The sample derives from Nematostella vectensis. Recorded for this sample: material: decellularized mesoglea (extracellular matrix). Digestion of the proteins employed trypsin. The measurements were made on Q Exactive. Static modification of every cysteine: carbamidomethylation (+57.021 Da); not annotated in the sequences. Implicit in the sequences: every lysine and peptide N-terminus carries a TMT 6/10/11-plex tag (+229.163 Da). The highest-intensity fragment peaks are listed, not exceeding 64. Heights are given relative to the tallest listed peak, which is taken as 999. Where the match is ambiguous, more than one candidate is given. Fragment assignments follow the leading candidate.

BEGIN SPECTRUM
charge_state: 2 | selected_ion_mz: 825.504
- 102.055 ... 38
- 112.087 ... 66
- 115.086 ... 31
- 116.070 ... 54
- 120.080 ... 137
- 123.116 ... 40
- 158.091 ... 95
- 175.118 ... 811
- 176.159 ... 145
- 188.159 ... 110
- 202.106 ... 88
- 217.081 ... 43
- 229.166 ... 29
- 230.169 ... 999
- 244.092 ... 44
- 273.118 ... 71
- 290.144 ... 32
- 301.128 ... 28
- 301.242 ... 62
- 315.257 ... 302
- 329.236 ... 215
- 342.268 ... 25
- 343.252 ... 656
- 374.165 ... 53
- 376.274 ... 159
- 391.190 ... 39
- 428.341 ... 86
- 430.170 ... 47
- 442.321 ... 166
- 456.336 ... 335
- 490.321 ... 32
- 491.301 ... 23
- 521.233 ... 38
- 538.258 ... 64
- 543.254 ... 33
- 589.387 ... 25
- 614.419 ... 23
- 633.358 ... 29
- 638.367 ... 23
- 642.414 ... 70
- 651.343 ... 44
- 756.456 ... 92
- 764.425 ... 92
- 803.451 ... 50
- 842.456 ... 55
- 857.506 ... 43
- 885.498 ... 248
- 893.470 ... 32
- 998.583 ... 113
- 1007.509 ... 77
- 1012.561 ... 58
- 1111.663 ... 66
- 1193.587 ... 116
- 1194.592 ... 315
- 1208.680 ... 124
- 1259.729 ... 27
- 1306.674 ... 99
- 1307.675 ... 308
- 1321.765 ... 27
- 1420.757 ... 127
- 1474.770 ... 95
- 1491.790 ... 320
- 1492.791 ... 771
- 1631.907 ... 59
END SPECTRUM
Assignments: {"y1": 376.274, "y2": 491.301, "y3": 638.367, "y5": 842.456, "y7": 1012.561, "y9": 1208.680, "y10": 1321.765, "b1": 329.236, "b2": 442.321, "a1": 301.242, "imm. F": 120.080, "whole tag": 230.169}
Hits:
  VIPVGLGFFDK (confidence 0.90)
Molecular formula: C75[13C]8H130N14[15N]2O18
Bond coverage: 7 of 10
Taxon: Nematostella vectensis
Precursor neutral mass: 1648.993 Da
Residues whose order the peaks leave open: P3-V4, G5-L6, G7-F8